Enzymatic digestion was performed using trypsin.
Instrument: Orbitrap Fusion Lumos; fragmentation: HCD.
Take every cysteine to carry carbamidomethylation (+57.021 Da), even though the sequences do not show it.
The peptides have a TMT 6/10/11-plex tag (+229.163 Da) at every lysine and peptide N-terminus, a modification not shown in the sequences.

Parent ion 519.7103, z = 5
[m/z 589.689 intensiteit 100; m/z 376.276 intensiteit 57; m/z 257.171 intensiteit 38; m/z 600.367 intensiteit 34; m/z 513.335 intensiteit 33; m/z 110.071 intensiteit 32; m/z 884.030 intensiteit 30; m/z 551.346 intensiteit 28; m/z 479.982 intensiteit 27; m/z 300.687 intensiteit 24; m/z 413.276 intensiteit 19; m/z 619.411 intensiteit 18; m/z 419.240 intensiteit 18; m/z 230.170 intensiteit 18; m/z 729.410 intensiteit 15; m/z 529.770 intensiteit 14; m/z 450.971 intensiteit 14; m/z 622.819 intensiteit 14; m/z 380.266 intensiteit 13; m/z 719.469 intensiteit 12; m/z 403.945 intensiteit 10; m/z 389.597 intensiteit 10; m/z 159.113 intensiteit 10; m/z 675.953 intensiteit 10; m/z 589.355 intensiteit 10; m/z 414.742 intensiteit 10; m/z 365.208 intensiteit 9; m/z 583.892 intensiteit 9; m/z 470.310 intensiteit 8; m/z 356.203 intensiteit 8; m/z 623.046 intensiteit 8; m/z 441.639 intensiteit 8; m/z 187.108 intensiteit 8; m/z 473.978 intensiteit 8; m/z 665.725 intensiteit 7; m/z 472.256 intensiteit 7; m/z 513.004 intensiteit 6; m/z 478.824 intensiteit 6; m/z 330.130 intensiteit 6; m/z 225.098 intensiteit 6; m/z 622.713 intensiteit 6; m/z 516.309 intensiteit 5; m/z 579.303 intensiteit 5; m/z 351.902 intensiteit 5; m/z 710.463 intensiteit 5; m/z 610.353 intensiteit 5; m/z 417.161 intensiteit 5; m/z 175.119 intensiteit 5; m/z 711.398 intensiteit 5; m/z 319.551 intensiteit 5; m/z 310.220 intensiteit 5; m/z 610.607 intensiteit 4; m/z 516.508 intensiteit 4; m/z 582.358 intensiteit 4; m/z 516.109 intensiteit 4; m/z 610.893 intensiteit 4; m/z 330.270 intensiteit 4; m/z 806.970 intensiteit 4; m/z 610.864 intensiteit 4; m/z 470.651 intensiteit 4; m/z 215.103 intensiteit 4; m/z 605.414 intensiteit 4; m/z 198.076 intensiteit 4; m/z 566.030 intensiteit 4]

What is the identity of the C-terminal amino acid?
K, lysine.

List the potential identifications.
* RNVKPIALSVDDVESHK	99%

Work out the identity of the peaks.
589.689,b12^3
376.276,y1
257.171,y2^2
600.367,y3
513.335,y2
110.071,imm H
884.030,b12^2
551.346,b11^3
479.982,b9^3
300.687,y3^2
413.276,b7^3
619.411,b7^2
230.170,intact tag
729.410,y4
529.770,y7^2
450.971,b8^3
622.819,y9^2
719.469,b9^2
389.597,b6^3
159.113,internal SV-CO
675.953,b8^2
414.742,y5^2
365.208,y4^2
583.892,b6^2
470.310,b4-NH3^2
356.203,y4-H2O^2
623.046,b13^3 iso1
187.108,internal SV
665.725,b14^3
472.256,y6^2
513.004,b10^3
478.824,b4^2
330.130,internal VDD
225.098,internal SH
622.713,b13^3
516.309,prec-NH3^5
579.303,y8^2
351.902,b5^3
710.463,b9-H2O^2
417.161,internal SVDD
711.398,y4-H2O
319.551,b4^3
516.508,prec-NH3^5 iso1
582.358,b3-NH3
516.109,prec-H2O^5
610.893,b7-NH3^2
215.103,internal VD

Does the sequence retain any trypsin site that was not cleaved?
The missed-cleavage count is 1, with no cut after R1.

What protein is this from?
1-Cys peroxiredoxin (Synpcc7942_2449, Q31KE0), residues 62 to 78 (other genes whose proteins hold it: 1).

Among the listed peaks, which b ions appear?
b4, b5, b6, b7, b8, b9, b10, b11, b12, b13 and b14.

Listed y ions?
y1, y2, y3, y4, y5, y6, y7, y8 and y9.